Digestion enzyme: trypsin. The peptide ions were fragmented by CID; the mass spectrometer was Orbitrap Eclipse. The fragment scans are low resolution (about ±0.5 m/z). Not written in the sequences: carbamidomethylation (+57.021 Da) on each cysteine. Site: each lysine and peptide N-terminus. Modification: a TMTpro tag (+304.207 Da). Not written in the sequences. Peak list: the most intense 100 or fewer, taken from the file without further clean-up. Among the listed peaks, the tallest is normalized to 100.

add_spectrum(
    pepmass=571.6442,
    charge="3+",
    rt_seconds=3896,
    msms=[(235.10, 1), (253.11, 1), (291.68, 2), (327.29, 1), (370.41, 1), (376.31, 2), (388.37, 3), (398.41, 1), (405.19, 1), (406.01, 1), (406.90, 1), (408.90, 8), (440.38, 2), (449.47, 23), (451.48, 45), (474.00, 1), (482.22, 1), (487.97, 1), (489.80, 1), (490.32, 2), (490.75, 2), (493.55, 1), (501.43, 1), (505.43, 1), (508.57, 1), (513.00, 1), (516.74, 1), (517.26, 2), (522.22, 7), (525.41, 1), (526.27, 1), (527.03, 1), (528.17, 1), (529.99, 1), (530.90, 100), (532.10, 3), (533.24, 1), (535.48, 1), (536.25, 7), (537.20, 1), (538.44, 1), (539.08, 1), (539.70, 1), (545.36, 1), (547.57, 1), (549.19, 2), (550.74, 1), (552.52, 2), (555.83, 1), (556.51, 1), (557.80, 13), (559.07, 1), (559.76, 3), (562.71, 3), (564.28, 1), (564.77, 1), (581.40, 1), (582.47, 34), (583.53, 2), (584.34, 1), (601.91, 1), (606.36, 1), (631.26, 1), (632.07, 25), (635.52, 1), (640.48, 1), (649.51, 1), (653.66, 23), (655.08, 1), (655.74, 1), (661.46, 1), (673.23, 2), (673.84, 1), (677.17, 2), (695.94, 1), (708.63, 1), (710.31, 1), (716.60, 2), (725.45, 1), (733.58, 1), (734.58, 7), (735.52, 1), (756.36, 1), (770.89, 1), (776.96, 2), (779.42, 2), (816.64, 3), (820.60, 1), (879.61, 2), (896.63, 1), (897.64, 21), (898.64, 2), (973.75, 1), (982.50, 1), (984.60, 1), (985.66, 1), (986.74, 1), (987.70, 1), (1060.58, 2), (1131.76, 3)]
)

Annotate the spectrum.
y1+ +K = 451.48, y2+ +M = 582.47, y3+ +A = 653.66, y4+ +Y = 816.64, y4++ = 408.90, y5++ +Y = 490.32, b4+ = 734.58, b5+ +Y = 897.64, b6+ +Y = 1060.58, b6++ = 530.90, b7+ +A = 1131.76, b8++ +M = 632.07, b5-H2O+ = 879.61, a2+ or b5++ = 449.47, y2+ isotope = 583.53, b4+ isotope = 735.52, b5+ isotope = 898.64

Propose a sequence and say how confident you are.
ATEQYYAMK (99%)

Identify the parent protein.
cAMP-dependent protein kinase catalytic subunit beta (Prkacb, P68181), residues 65 to 73.